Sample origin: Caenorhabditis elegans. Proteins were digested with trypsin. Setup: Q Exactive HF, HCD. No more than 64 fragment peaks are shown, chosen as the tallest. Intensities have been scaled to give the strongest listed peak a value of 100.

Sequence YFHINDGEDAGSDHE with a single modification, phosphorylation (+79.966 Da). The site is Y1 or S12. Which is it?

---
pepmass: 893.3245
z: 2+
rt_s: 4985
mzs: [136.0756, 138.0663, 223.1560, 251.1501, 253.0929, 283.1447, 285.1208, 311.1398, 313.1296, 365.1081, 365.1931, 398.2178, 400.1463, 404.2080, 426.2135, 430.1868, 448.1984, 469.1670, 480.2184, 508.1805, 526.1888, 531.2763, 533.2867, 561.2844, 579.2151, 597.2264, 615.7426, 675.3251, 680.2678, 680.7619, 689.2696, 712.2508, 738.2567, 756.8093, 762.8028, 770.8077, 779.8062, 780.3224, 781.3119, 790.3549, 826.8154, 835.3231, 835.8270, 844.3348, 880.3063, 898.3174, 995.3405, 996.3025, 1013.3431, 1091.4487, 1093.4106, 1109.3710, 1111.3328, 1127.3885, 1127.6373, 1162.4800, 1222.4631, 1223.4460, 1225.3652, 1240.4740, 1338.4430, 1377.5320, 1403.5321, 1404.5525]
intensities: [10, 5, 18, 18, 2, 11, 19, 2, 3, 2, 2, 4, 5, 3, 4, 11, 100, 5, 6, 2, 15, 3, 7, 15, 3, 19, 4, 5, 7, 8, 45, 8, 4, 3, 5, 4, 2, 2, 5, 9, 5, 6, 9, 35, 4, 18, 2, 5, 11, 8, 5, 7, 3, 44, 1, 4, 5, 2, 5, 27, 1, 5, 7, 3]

S12 carries the modification: YFHINDGEDAGS(+79.97)DHE. A modification at S12 accounts for b3 at 448.1984, b4 at 561.2844 and b6 at 790.3549, whereas one at Y1 does not.

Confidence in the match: 99%
Annotation: immonium Y 136.0756, internal-HI-CO 223.1560, internal-HI 251.1501, internal-DH 253.0929, a2 283.1447, y2 285.1208, b2 311.1398, internal-HIN 365.1931, internal-FHI 398.2178, y3 400.1463, b3-H2O 430.1868, b3 448.1984, y4-H3PO4 469.1670, internal-HIND 480.2184, y5-H3PO4 526.1888, a4 533.2867, b4 561.2844, y6-H3PO4 597.2264, b5 675.3251, y13-H3PO4(2+) 689.2696, y7-H3PO4 712.2508, y13(2+) 738.2567, y14-H3PO4(2+) 762.8028, b14-H3PO4(2+) 770.8077, b6 790.3549, parent-H3PO4(2+) 844.3348, y9-H3PO4 898.3174, y9 996.3025, y10-H3PO4 1013.3431, b9 1091.4487, y10 1111.3328, y11-H3PO4 1127.3885, b10 1162.4800, y11 1225.3652, y12-H3PO4 1240.4740, y12 1338.4430, y13-H3PO4 1377.5320, b13-H3PO4 1403.5321